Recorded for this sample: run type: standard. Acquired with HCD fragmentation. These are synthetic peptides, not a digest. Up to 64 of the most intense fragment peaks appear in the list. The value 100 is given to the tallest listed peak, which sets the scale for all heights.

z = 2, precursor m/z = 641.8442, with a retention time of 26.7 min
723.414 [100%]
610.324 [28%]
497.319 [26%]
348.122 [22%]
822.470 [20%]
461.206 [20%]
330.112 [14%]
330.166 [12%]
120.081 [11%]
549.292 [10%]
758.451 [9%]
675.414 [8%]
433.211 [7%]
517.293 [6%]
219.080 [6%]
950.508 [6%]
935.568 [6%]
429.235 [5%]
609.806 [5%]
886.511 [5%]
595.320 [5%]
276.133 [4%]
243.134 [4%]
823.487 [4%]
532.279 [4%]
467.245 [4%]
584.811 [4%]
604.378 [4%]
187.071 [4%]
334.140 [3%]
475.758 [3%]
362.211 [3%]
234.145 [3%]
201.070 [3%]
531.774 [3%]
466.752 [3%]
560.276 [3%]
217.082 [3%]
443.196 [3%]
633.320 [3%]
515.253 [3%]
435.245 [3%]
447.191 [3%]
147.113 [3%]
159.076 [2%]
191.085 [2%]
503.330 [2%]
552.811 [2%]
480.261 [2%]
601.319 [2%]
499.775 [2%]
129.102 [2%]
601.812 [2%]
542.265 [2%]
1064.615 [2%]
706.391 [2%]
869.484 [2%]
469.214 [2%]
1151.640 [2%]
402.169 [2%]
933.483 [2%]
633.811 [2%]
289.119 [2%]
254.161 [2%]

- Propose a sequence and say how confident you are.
  MSELVPEPRPK [almost certain, 99%]

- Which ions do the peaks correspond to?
  - y1-H2O, 129.102
- y1, 147.113
- a2, 191.085
- b2-H2O, 201.070
- int SE, 217.082
- b2, 219.080
- int EL, 243.134
- int PR, 254.161
- b3-H2O, 330.112
- int SEL, 330.166
- b3, 348.122
- y6²⁺, 362.211
- int SELV, 429.235
- a4, 433.211
- b4-H2O, 443.196
- b4, 461.206
- y4, 497.319
- a5, 532.279
- b5-H2O, 542.265
- b5, 560.276
- y6-NH3, 706.391
- y6, 723.414
- y8, 935.568
- y9, 1064.615
- y10, 1151.640

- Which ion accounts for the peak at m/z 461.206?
  For m/z 461.206, the assignment is b4: the first 4 residues (MSEL), charge 1+.